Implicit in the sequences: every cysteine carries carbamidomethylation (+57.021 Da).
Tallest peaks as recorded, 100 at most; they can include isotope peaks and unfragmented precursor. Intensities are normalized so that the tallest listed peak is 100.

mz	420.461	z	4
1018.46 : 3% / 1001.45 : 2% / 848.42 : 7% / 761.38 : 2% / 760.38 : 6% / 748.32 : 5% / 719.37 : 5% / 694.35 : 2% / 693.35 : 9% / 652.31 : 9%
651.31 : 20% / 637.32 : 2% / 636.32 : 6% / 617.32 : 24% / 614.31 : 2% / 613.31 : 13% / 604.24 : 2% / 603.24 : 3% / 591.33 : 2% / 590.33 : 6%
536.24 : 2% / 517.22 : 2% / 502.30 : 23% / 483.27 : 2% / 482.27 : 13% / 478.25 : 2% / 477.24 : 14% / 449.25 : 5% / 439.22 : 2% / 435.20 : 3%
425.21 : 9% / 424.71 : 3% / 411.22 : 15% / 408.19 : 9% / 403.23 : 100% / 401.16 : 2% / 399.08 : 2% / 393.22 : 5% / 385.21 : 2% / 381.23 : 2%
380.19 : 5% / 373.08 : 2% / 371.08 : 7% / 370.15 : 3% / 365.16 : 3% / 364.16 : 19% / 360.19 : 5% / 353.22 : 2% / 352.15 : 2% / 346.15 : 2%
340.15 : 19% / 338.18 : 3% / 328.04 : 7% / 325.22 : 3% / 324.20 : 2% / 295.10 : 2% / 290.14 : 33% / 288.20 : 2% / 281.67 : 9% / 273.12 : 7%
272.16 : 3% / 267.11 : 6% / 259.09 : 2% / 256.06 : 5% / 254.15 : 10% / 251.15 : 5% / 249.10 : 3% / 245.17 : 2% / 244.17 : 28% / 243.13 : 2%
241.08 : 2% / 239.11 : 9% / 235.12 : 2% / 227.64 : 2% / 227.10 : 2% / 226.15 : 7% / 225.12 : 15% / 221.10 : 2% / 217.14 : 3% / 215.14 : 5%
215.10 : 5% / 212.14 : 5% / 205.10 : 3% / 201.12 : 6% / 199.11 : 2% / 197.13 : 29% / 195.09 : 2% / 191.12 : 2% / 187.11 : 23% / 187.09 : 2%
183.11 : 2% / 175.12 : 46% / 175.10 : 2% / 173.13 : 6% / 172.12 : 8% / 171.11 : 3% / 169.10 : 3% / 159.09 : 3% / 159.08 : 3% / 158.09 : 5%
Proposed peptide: APEHIIEEFMTHPK, probability 0.90
Modifications: none; Molecular formula: C76H115N19O22S; Matched intensity: 12%; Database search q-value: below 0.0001; Protein: Hydantoin racemase (SPO1461, Q5LTF3); Observed mass: 1677.815 Da; Order taken from the database: A1-P2, E3-H4, P13-K14
Peak identities: 169.10 [b(2)], 191.12 [y(3)²⁺], 226.15 [y(2)-H2O], 244.17 [y(2)], 245.17 [y(2) isotope], 381.23 [y(3)], 435.20 [b(4)], 482.27 [y(4)], 483.27 [y(4) isotope], 613.31 [y(5)], 614.31 [y(5) isotope], 760.38 [y(6)], 761.38 [y(6) isotope], 1001.45 [y(8)-NH3], 1018.46 [y(8)]

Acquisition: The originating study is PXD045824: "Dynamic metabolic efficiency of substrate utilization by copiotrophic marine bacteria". Organisms in this study: Alteromonas macleodii and Ruegeria pomeroyi DSS-3. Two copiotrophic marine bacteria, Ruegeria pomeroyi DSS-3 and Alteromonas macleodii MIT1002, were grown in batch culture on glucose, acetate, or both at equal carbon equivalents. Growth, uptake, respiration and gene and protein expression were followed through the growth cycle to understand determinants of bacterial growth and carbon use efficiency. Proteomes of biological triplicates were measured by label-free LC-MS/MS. The sample: strain: DSS-3; material: cells; medium: acetate. enzyme=trypsin. Spectrometer: Orbitrap Fusion.